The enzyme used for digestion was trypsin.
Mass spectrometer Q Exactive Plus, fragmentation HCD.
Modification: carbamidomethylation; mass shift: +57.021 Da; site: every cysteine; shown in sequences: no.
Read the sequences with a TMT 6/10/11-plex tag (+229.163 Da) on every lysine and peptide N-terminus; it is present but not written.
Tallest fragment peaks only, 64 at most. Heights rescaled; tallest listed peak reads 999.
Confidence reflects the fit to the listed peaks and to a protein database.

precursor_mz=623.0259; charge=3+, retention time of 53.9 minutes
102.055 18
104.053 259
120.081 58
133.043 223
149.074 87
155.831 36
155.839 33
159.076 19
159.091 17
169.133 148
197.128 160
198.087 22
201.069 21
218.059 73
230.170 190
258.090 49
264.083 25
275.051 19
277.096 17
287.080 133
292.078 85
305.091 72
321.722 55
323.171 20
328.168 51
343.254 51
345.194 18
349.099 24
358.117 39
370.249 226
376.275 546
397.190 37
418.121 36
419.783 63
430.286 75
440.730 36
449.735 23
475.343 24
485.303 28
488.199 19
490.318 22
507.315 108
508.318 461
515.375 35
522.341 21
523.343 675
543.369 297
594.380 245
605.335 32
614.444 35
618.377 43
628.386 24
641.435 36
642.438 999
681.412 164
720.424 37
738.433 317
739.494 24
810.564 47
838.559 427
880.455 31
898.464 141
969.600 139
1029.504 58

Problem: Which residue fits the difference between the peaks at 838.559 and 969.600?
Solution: Here the gap is 131.041, a match for methionine (M) with its residue mass of 131.040.

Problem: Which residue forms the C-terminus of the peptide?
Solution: Lysine, symbol K.

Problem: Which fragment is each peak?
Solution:
mz,ion
376.275,y1
523.343,y2
594.380,y3
681.412,y4
738.433,y5
898.464,y6
449.735,y6^2
1029.504,y7
343.254,b1
430.286,b2
543.369,b3
642.438,b4
739.494,b5
838.559,b6
969.600,b7
720.424,y5-H2O
880.455,y6-H2O
440.730,y6-H2O^2
515.375,a3
614.444,a4
810.564,a6
159.076,internal-SA
169.133,internal-VP-CO
197.128,internal-VP
218.059,internal-CG
264.083,internal-MC-CO
287.080,internal-CGS-H2O
292.078,internal-MC
305.091,internal-CGS
328.168,internal-PVM
349.099,internal-MCG
488.199,internal-PVMC
104.053,immonium M
120.081,immonium F
133.043,immonium C(cam)
230.170,intact tag

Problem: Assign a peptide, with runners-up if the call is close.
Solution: LSIVPVMCGSAFK (prob. 0.99)

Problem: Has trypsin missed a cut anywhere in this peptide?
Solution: No missed sites.

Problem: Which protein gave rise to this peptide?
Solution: Elongation factor G (fusA, A0A6P1ZH09), residues 252 to 264.